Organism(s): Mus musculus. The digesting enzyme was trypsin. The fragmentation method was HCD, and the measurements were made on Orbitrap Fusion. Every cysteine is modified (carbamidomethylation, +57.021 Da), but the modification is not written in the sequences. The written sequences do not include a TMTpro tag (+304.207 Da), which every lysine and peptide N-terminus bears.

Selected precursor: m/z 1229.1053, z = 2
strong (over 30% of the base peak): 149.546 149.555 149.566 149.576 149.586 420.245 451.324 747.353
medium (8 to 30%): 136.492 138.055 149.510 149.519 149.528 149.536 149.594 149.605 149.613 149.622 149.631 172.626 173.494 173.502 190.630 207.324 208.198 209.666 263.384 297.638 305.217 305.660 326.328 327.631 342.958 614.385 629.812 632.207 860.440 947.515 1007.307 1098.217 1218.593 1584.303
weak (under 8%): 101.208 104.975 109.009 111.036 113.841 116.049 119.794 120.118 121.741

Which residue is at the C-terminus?
That is lysine (K).

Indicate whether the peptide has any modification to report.
Yep: deamidation on N1.

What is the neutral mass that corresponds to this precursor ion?
2456.196 Da, found by subtracting 1.00728 from the m/z and multiplying the difference by 2.

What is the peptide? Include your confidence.
N(deam)PDDITQEEYGEFYK
Confidence: firm
Could also be: none close

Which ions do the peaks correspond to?
intact tag (305.22), b1 (420.25), y1 (451.32), y2 (614.39), b4 (747.35), b5 (860.44), y5 (947.52), b8 (1218.59)

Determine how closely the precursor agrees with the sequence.
Theoretical m/z = 1229.1013, thus error = +3.3 ppm.

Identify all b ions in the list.
b1, b4, b5 and b8.